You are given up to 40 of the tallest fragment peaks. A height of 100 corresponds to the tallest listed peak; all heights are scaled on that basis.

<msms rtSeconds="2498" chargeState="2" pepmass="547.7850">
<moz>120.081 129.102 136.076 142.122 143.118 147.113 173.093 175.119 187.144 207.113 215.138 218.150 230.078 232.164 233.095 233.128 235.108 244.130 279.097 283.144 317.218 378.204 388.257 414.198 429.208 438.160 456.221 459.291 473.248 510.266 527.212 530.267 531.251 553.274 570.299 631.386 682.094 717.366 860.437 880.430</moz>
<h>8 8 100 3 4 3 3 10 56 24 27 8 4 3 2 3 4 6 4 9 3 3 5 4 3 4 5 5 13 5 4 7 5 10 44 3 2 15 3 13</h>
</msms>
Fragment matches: 175.119 = y1 | 473.248 = y4 | 570.299 = y5 | 717.366 = y6 | 880.430 = y7 | 215.138 = b2 | 378.204 = b3 | 456.221 = y4-NH3 | 553.274 = y5-NH3 | 187.144 = a2 | 120.081 = imm(F) | 136.076 = imm(Y)
Top hit: TLYFPPNSR [0.99]
Monoisotopic mass: 1093.5556 Da; Explained intensity: 68%; Protein: Exo-beta-1,3-glucanase (PROFUN_10385, A0A2P6NED3); Protein positions: 425-433; Organism: Planoprotostelium fungivorum; Precursor neutral mass: 1093.555 Da; Stretches of unproven order: T1-L2, P6-S8

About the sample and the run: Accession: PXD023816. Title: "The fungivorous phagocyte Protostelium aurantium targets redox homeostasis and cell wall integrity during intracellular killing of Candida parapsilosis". Organisms in this study: Lodderomyces parapsilosis and Planoprotostelium fungivorum. Peptides were generated by digestion with trypsin. Instrument for these spectra: Q Exactive HF.